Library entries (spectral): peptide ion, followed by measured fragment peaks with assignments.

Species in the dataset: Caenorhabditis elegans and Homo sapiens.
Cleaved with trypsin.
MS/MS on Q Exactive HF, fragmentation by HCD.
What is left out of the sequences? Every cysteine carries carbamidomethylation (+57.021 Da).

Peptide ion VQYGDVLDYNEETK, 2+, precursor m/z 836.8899
117.103 ... 47
120.081 ... 37
129.102 ... 27 [y1-H2O+]
130.087 ... 10 [y1-NH3+]
136.076 ... 77 [immonium Y]
147.113 ... 24 [y1+]
152.057 ... 7
169.098 ... 8
171.113 ... 7
175.120 ... 29
187.071 ... 7
187.108 ... 8
194.082 ... 15
197.130 ... 9
199.108 ... 9
200.141 ... 8 [a2+]
201.124 ... 11
204.135 ... 6
205.097 ... 21
207.114 ... 12
211.108 ... 40 [b2-NH3+]
227.104 ... 9
228.134 ... 100 [b2+]
235.109 ... 11
244.095 ... 11 [internal NE]
246.157 ... 26
247.110 ... 10
248.161 ... 18 [y2+]
264.137 ... 7 [internal QY-CO]
272.125 ... 7 [internal GDV]
282.184 ... 8
292.132 ... 7 [internal QY]
298.142 ... 9
310.178 ... 7
334.140 ... 26
336.116 ... 19
359.195 ... 12 [y3-H2O+]
403.232 ... 7
407.197 ... 9
435.192 ... 7
447.157 ... 9
469.249 ... 9
506.248 ... 10 [y4+]
608.320 ... 10
620.291 ... 18 [y5+]
679.356 ... 11
778.354 ... 8 [y13-H2O++]
783.352 ... 32 [y6+]
792.399 ... 8
818.405 ... 10
819.420 ... 6
898.382 ... 33 [y7+]
925.437 ... 8
1011.463 ... 37 [y8+]
1026.495 ... 6
1046.533 ... 11
1110.531 ... 16 [y9+]
1124.567 ... 7
1131.566 ... 8
1160.609 ... 6
1161.605 ... 7
1225.573 ... 18 [y10+]
1282.577 ... 30 [y11+]
1445.643 ... 43 [y12+]
Estimated probability: 0.99

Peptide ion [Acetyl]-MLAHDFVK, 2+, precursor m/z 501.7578
70.066 ... 27
72.081 ... 40 [immonium V]
84.045 ... 5
84.081 ... 16 [immonium K-NH3]
86.097 ... 84 [immonium L/I]
98.061 ... 4
101.071 ... 3
102.055 ... 4
104.053 ... 9 [immonium M]
110.072 ... 23 [immonium H]
117.103 ... 5
120.081 ... 27 [immonium F]
128.071 ... 9
129.102 ... 32 [y1-H2O+]
130.086 ... 15 [y1-NH3+]
131.118 ... 18
136.076 ... 7
143.118 ... 27
146.063 ... 13 [a1+]
147.113 ... 40 [y1+]
157.134 ... 3
171.113 ... 14
174.059 ... 5 [b1+]
175.119 ... 7
183.113 ... 5
183.150 ... 8
197.129 ... 4
200.140 ... 8
201.123 ... 5
209.105 ... 5
211.107 ... 5
211.144 ... 4
214.155 ... 5
218.150 ... 8
219.150 ... 5
225.123 ... 11
228.134 ... 13
242.150 ... 100
242.186 ... 10
253.093 ... 7
258.145 ... 3
260.197 ... 78
272.174 ... 8
287.143 ... 6 [b2+]
323.169 ... 7 [y5++]
324.131 ... 6 [internal AHD]
333.175 ... 5
355.234 ... 12
358.691 ... 4 [y6++]
370.248 ... 7
371.229 ... 10
388.257 ... 8
393.251 ... 3 [y3+]
399.224 ... 4
400.162 ... 4 [internal HDF]
466.305 ... 5
471.192 ... 5
508.275 ... 5 [y4+]
610.266 ... 5 [b5+]
626.330 ... 4
645.338 ... 5 [y5+]
701.403 ... 5
716.373 ... 7 [y6+]
730.378 ... 4
Estimated probability: 0.99

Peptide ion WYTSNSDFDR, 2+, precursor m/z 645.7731
100.076 ... 10
100.113 ... 37
101.071 ... 23
102.056 ... 26
110.072 ... 83
120.081 ... 46 [immonium F]
129.066 ... 10
129.102 ... 47
130.065 ... 29
130.087 ... 30
132.081 ... 14
136.076 ... 59 [immonium Y]
143.118 ... 14
145.097 ... 10
147.113 ... 54
156.080 ... 20
158.092 ... 15 [y1-NH3+]
159.077 ... 10
159.092 ... 95 [immonium W]
169.134 ... 16
170.060 ... 49
171.112 ... 13
173.092 ... 13
173.129 ... 17
175.119 ... 100 [y1+]
183.113 ... 20
183.149 ... 17
185.092 ... 10
185.165 ... 18
187.087 ... 10
187.108 ... 20
197.128 ... 28
199.181 ... 41
200.139 ... 24
201.123 ... 31
204.134 ... 14
211.108 ... 11
212.104 ... 14
213.160 ... 13
215.139 ... 16
216.098 ... 16
227.176 ... 39
228.134 ... 26
229.118 ... 12
250.124 ... 21
251.150 ... 18
260.107 ... 16
260.197 ... 14
277.134 ... 18
300.156 ... 13
305.128 ... 61
322.155 ... 70 [a2+]
333.123 ... 13
350.148 ... 12 [b2+]
386.172 ... 12
437.216 ... 32 [y3+]
628.258 ... 13
639.273 ... 12 [y5+]
753.314 ... 18 [y6+]
758.449 ... 12
840.350 ... 38 [y7+]
941.398 ... 96 [y8+]
964.464 ... 14
1104.460 ... 31 [y9+]
Estimated probability: 0.99

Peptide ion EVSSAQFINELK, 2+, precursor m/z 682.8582
101.071 ... 13 [immonium Q]
102.055 ... 12 [a1+]
104.053 ... 11
110.072 ... 18
120.081 ... 26 [immonium F]
129.066 ... 9
129.102 ... 28 [y1-H2O+]
130.086 ... 16 [y1-NH3+]
133.065 ... 42
136.076 ... 29
147.077 ... 8
147.113 ... 26 [y1+]
159.076 ... 7
173.129 ... 29
173.961 ... 9
175.119 ... 13
183.113 ... 24
186.124 ... 20
197.129 ... 7
200.103 ... 7
201.123 ... 88 [a2+]
211.108 ... 15 [b2-H2O+]
214.119 ... 6
215.140 ... 11
228.098 ... 6
229.118 ... 18 [b2+]
233.095 ... 9
242.150 ... 6
243.133 ... 7
244.093 ... 9
258.145 ... 18
260.197 ... 11 [y2+]
264.008 ... 31
279.124 ... 6
282.018 ... 100
290.023 ... 10
294.018 ... 22
297.132 ... 6
298.139 ... 12 [b3-H2O+]
306.019 ... 6
320.034 ... 7
324.029 ... 9
329.184 ... 6
349.150 ... 13
350.045 ... 9
357.178 ... 10 [internal INE]
367.161 ... 10
368.055 ... 14
369.062 ... 19
369.184 ... 7
372.066 ... 29
386.066 ... 19
389.243 ... 7 [y3+]
482.104 ... 7
500.113 ... 29
503.284 ... 17 [y4+]
616.371 ... 10 [y5+]
763.438 ... 16 [y6+]
874.470 ... 8 [y7-NH3+]
891.502 ... 7 [y7+]
922.422 ... 6
962.540 ... 8 [y8+]
1049.561 ... 6 [y9+]
1136.599 ... 15 [y10+]
Estimated probability: 0.99